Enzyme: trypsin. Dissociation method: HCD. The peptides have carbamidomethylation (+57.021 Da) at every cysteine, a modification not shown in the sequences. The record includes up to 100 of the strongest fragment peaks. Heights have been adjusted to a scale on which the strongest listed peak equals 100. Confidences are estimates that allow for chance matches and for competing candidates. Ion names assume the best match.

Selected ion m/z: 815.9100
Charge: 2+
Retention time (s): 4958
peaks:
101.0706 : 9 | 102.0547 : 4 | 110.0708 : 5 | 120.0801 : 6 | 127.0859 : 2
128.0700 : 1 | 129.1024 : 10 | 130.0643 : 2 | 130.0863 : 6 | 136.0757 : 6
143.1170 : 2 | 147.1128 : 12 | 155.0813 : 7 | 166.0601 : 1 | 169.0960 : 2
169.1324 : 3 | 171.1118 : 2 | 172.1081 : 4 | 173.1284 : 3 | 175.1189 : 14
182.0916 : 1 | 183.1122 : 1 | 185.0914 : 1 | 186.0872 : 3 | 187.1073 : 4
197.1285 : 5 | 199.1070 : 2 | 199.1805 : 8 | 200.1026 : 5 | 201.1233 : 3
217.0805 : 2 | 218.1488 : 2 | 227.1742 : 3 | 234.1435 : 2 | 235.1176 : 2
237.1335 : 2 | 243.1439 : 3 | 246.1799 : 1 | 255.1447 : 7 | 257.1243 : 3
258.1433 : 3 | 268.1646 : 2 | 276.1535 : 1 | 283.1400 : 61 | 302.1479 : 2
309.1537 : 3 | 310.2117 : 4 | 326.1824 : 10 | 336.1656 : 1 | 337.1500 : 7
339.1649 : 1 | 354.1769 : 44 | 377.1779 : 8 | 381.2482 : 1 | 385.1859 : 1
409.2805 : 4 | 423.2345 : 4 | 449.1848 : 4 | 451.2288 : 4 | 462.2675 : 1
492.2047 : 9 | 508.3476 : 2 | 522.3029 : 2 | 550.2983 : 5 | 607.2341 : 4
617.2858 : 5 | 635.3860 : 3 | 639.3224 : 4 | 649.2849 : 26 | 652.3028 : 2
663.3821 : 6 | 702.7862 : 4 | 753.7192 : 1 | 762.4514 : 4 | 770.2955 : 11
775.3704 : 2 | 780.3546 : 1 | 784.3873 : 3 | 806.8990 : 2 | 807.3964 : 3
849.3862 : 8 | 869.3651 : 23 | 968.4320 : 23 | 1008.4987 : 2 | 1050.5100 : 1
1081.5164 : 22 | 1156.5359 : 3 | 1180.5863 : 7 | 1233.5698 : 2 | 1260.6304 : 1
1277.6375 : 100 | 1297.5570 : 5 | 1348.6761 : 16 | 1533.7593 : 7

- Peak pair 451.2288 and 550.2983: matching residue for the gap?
  Peak-to-peak difference 99.0695; matches valine (V), residue mass 99.0684.

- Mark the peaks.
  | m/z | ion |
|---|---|
| 101.0706 | Q immonium |
| 127.0859 | a2 |
| 136.0757 | Y immonium |
| 155.0813 | b2 |
| 169.0960 | internal AP |
| 169.1324 | internal PV-CO |
| 172.1081 | internal QA-CO |
| 175.1189 | y1 |
| 186.0872 | internal GQ |
| 197.1285 | internal PV |
| 200.1026 | internal QA |
| 255.1447 | a3 |
| 257.1243 | internal GQA |
| 268.1646 | internal APV |
| 283.1400 | b3 |
| 310.2117 | internal PVL |
| 326.1824 | a4 |
| 336.1656 | b4-H2O |
| 337.1500 | b4-NH3 |
| 354.1769 | b4 |
| 377.1779 | y3 |
| 381.2482 | internal APVL |
| 409.2805 | internal PVLV |
| 423.2345 | a5 |
| 451.2288 | b5 |
| 492.2047 | y4 |
| 508.3476 | internal PVLVV |
| 522.3029 | a6 |
| 550.2983 | b6 |
| 607.2341 | y5 |
| 635.3860 | a7 |
| 639.3224 | y11 2+ |
| 663.3821 | b7 |
| 762.4514 | b8 |
| 770.2955 | y6 |
| 806.8990 | prec-H2O 2+ |
| 807.3964 | prec-NH3 2+ |
| 869.3651 | y7 |
| 968.4320 | y8 |
| 1081.5164 | y9 |
| 1180.5863 | y10 |
| 1277.6375 | y11 |
| 1348.6761 | y12 |
| 1533.7593 | y14 |

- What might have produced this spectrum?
  PGQAPVLVVYDDSDR
Probability correct: 0.99

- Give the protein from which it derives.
  Immunoglobulin lambda variable 3-21 (IGLV3-21, P80748), residues 58 to 72.

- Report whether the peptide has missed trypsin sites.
  None.

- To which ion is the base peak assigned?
  The ion y11 gives the peak at m/z 1277.6375; it corresponds to the last 11 residues (PVLVVYDDSDR), charge 1+.